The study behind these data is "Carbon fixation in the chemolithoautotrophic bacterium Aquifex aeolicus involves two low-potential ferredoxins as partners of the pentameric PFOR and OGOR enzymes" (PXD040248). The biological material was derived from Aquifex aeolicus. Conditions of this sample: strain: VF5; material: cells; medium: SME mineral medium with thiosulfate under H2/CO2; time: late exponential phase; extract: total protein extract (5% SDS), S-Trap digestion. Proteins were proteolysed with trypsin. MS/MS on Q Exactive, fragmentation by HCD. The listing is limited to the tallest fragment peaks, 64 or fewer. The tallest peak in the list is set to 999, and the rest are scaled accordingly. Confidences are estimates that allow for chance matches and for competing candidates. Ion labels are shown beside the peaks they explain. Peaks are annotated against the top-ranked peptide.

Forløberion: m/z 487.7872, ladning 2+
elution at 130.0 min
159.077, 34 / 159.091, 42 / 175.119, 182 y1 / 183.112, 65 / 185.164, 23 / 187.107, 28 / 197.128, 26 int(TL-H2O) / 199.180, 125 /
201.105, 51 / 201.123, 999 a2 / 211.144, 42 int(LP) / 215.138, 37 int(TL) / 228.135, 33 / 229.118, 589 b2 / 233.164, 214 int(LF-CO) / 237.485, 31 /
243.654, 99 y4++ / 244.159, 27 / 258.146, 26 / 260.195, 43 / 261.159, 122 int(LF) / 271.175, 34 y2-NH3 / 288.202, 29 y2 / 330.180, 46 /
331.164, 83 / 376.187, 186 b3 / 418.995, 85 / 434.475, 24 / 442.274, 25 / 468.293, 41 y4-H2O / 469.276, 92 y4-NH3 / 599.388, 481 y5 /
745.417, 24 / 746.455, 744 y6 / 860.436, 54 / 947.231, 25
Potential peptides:
1. DLFLPTLR, 0.99
PTMs: none
Molecular formula: C46H75N11O12
Monoisotopic mass: 973.5597 Da
Precursor mass error: +0.2 ppm
Intensity explained: 81%
Organism: Aquifex aeolicus
Measured neutral mass: 973.560 Da
Specificity: one end was not made by the enzyme